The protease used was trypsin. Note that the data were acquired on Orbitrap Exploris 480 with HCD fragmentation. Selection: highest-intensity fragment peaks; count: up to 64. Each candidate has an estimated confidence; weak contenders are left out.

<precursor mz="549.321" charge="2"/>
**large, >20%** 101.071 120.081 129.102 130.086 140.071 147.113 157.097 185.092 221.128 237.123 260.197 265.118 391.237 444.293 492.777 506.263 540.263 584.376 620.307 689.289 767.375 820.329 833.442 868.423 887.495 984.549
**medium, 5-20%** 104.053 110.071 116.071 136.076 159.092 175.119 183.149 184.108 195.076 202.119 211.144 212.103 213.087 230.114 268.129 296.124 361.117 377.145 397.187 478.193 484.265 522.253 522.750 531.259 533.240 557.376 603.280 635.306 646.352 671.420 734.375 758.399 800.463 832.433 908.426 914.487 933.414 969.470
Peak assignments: y_1 (175.119), a_2 (183.149), b_2 (211.144), y_4 (444.293), y_9-NH3²⁺ (484.265), y_9²⁺ (492.777), y_5 (557.376), y_6 (671.420), y_7 (800.463), y_8 (887.495), y_9 (984.549)
Peptide candidates:
1. LPSQ[+0.9840]NIAVVR (confidence 98%)
Mods: deamidation on Q4
Molecular formula: C48H84N14O15
Bond coverage: 7 of 9
Measured neutral mass: 1096.627 Da
Order not shown by the fragments: A7-V9